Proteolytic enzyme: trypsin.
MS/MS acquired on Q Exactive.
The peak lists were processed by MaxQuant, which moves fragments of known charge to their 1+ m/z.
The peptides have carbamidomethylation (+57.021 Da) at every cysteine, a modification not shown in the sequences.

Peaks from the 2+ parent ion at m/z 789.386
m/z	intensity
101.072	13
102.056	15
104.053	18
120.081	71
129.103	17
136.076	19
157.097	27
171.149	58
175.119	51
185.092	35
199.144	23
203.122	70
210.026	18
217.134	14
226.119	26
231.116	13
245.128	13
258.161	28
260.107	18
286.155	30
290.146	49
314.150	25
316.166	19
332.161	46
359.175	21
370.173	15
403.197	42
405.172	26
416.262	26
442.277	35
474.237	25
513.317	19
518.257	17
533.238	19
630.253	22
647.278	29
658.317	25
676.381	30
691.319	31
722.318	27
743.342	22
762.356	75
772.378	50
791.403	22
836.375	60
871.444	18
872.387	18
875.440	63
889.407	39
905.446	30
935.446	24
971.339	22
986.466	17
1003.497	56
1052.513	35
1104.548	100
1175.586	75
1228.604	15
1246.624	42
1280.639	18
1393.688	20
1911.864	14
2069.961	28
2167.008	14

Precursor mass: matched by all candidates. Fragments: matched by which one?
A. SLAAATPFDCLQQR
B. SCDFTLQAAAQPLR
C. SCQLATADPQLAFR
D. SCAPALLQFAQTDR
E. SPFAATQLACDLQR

E fits best. b and y ions matched in the spectrum: 1 for A, 2 for B, 1 for C, 2 for D and 14 for E.

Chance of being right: 90%
Peak annotations:
immonium Q	101.072
immonium F	120.081
a2	157.097
y1	175.119
b2	185.092
int PF-CO	217.134
int PF	245.128
y2-NH3	286.155
b3-H2O	314.150
int PFA	316.166
b3	332.161
b4	403.197
y3	416.262
b5	474.237
y5	691.319
y6	762.356
y7	875.440
y8-NH3	986.466
y8	1003.497
y9	1104.548
y10	1175.586
y11-H2O	1228.604
y11	1246.624
y12	1393.688